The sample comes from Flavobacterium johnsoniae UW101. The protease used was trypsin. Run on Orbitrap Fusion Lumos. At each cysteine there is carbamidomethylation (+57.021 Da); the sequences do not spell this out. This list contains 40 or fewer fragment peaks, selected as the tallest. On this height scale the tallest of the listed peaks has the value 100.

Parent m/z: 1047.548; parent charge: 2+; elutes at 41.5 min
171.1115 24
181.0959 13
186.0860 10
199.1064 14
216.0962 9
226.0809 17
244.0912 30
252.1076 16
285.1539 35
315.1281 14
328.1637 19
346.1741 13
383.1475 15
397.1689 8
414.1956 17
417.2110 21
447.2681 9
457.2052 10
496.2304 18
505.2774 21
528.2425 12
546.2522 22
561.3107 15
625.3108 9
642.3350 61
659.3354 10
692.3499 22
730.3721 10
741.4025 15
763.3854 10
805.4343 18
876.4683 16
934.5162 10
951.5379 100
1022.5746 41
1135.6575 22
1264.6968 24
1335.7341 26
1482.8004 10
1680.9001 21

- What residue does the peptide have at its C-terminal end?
  It is lysine (K).

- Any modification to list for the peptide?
  None.

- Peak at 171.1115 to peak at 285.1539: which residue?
  That is a gap of 114.0424, so it matches asparagine (N) (residue mass 114.0429).

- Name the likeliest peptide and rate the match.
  {"VANEPTFAELAPLVHNMIK": 0.99}

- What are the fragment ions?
    171.1115 b2
  181.0959 internal-PT-H2O
  186.0860 internal-AN
  199.1064 internal-PT
  216.0962 internal-NE-CO
  226.0809 internal-NE-H2O
  244.0912 internal-NE
  252.1076 internal-HN
  285.1539 b3
  315.1281 internal-ANE
  328.1637 internal-PTF-H2O
  346.1741 internal-PTF
  383.1475 internal-HNM
  397.1689 b4-NH3
  414.1956 b4
  417.2110 internal-PTFA
  447.2681 internal-PLVH
  496.2304 internal-HNMI
  505.2774 y4
  546.2522 internal-PTFAE
  561.3107 internal-PLVHN
  625.3108 y5-NH3
  642.3350 y5
  659.3354 internal-PTFAEL
  692.3499 internal-PLVHNM
  741.4025 y6
  934.5162 y8-NH3
  951.5379 y8
  1022.5746 y9
  1135.6575 y10
  1264.6968 y11
  1335.7341 y12
  1482.8004 y13
  1680.9001 y15

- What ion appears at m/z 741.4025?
  The signal at m/z 741.4025 is annotated y6: the last 6 residues (VHNMIK), charge 1+.